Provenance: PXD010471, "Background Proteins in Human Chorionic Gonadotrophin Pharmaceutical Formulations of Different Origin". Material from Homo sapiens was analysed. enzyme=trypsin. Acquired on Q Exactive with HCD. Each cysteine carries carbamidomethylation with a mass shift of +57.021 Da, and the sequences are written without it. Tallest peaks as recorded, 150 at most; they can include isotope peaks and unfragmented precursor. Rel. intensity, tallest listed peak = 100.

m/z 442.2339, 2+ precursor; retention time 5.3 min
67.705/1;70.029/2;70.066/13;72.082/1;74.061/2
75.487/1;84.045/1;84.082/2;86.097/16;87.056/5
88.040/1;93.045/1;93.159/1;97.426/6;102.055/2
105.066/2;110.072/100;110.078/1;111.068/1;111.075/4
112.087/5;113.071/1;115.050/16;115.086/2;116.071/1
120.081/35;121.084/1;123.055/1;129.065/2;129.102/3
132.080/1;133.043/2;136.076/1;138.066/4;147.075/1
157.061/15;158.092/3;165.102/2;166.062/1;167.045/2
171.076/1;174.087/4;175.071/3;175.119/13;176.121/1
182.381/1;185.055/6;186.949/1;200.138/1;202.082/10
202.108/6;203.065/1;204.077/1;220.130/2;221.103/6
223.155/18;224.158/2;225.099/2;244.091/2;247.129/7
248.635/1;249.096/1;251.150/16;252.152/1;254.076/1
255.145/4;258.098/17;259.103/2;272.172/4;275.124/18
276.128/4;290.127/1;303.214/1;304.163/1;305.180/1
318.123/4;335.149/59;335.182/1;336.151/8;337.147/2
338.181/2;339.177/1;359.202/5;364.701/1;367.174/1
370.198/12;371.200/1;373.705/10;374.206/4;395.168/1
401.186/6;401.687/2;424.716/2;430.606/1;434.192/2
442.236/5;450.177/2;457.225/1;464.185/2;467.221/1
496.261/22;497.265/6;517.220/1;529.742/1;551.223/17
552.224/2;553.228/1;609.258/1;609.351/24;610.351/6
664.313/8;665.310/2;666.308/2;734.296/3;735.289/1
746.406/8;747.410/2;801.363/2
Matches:
* HHLHSPR 99%
PTMs: none | Molecular formula: C38H58N16O9 | Precursor mass error: -4.5 ppm | Bond coverage: 6 of 6 | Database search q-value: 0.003 | Protein match: Sarcoplasmic reticulum histidine-rich calcium-binding protein (HRC, P23327) | Species: Homo sapiens | Residues the ladder does not order: none
Peak labels: 175.12 = y1, 272.17 = y2, 359.20 = y3, 496.26 = y4, 248.64 = y4^2, 609.35 = y5, 305.18 = y5^2, 746.41 = y6, 373.71 = y6^2, 275.12 = b2, 158.09 = y1-NH3, 255.15 = y2-NH3, 364.70 = y6-H2O^2, 370.20 = b3-H2O, 247.13 = a2, 442.24 = p^2, 223.16 = HL-CO internal, 225.10 = HS internal, 251.15 = HL internal, 338.18 = LHS internal, 70.07 = imm. P, 86.10 = imm. L/I, 110.07 = imm. H, 112.09 = imm. R-NH3, 111.08 = imm. H isotope, 176.12 = y1 isotope, 224.16 = HL-CO internal isotope, 252.15 = HL internal isotope, 276.13 = b2 isotope, 371.20 = b3-H2O isotope, 374.21 = y6^2 isotope, 497.27 = y4 isotope, 610.35 = y5 isotope, 747.41 = y6 isotope